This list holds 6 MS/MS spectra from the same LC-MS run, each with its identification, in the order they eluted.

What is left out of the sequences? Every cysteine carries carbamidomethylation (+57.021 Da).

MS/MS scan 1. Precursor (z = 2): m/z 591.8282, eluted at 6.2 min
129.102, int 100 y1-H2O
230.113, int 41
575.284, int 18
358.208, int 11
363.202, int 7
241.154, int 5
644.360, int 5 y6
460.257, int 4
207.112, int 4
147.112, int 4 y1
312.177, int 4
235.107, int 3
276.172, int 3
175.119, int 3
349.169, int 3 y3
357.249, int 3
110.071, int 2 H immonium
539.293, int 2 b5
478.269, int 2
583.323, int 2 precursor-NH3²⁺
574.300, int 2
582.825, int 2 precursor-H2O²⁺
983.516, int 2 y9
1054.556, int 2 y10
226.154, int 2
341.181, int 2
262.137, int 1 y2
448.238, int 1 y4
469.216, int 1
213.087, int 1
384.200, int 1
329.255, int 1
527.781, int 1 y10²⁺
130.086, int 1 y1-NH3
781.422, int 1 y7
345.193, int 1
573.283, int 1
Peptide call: KATTHPVVSDK (highly likely)

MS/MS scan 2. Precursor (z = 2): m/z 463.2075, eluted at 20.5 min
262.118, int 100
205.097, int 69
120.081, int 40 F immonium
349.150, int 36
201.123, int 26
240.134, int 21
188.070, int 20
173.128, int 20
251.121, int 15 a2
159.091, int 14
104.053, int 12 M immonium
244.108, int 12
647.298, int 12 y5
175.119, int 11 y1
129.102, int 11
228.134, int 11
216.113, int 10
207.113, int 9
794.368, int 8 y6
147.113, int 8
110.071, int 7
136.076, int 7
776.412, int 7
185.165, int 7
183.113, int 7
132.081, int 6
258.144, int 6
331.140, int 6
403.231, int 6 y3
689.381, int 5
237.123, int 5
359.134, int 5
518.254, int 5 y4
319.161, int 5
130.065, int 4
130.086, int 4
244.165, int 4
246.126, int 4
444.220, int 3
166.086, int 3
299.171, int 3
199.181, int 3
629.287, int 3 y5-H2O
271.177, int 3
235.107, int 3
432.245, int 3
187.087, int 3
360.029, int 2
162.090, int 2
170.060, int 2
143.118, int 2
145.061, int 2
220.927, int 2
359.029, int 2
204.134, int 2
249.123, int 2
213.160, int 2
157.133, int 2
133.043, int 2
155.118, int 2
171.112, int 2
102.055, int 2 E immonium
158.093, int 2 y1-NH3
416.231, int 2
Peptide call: MFEDIDR (almost certain)

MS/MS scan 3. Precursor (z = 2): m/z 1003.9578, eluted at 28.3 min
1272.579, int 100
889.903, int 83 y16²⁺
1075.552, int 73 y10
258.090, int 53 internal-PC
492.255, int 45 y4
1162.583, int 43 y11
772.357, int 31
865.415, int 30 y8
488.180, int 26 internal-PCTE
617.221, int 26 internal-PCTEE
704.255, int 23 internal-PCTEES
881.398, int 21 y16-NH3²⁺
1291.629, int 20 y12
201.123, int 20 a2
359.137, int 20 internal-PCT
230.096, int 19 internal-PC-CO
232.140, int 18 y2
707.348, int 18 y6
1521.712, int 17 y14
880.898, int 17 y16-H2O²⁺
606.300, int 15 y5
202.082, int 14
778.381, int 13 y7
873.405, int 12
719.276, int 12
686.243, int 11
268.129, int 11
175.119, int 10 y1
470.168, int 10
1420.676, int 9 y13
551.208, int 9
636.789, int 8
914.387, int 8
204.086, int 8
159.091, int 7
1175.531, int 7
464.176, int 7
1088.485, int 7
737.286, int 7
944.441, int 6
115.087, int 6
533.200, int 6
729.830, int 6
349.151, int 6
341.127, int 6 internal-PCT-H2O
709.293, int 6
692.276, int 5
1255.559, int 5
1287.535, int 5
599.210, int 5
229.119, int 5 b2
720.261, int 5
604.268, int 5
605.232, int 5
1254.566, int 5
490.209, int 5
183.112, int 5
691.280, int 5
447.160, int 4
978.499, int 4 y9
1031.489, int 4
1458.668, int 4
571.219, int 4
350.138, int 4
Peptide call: EVPCTEESPISATNPYGR (almost certain)

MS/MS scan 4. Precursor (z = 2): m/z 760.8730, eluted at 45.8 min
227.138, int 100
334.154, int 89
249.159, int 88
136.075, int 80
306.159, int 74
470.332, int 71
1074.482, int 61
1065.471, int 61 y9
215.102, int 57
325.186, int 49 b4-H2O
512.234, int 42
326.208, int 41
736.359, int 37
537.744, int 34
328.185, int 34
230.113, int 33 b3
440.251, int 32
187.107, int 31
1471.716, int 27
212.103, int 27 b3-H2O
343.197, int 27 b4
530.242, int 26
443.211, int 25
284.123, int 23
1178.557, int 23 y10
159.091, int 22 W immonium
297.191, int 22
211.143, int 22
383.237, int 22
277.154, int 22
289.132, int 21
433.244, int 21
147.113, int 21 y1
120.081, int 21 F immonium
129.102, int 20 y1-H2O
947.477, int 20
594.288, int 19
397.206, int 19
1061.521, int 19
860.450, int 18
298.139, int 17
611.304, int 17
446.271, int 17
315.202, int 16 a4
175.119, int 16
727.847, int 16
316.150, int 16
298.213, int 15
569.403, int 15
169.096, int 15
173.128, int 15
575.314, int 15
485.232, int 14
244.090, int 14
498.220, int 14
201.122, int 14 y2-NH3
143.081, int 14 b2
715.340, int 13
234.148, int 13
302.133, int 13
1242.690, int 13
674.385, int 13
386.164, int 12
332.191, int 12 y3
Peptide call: AASLIGDFNNWNAK (highly likely)

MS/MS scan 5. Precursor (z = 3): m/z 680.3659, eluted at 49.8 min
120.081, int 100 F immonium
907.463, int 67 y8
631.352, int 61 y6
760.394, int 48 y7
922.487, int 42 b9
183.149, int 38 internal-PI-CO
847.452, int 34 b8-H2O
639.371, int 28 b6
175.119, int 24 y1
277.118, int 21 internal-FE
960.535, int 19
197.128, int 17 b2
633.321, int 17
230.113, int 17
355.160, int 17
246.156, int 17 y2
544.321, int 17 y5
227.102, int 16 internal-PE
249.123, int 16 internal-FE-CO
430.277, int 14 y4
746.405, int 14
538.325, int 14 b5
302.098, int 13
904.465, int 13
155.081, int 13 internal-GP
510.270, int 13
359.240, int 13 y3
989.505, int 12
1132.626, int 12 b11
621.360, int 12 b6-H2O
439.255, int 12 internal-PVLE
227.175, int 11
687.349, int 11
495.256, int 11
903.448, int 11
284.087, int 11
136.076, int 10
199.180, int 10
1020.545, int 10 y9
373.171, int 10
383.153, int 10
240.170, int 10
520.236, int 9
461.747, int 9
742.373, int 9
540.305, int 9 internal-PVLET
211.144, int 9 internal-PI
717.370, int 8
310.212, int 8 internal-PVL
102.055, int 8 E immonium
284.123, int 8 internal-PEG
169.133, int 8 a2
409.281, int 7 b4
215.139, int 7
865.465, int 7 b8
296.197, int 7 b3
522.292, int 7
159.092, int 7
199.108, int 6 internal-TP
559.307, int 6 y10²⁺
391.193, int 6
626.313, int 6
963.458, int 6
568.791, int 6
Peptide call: VPVLETPEGPIFESNAIAR (almost certain)

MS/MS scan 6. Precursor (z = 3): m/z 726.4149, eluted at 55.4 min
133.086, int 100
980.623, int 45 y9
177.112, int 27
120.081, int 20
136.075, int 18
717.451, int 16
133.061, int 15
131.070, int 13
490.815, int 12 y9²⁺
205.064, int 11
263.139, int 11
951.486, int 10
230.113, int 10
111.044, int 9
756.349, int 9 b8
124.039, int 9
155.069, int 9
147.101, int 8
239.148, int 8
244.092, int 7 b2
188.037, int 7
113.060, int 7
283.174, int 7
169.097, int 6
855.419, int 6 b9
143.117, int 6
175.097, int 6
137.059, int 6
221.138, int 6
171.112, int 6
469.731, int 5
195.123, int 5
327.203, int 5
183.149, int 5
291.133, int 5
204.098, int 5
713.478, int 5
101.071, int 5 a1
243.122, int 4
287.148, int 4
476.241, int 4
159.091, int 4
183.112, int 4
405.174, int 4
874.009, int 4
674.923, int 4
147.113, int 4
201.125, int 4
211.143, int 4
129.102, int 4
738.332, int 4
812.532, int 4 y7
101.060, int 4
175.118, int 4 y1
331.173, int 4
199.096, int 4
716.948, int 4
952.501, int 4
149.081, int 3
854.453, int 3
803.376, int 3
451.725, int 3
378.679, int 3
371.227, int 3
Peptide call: QDPGASTVVTQLPAVQILLAR (highly likely)

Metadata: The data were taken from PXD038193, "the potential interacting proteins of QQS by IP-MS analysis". The sample material stems from Arabidopsis thaliana. Sample details: material: anthers; time: flower stage 12-15; genotype: QQS overexpression (35S:QQS-Flag); extract: anti-FLAG immunoprecipitation. The enzyme used for digestion was trypsin. How were the spectra acquired? On LTQ, using HCD.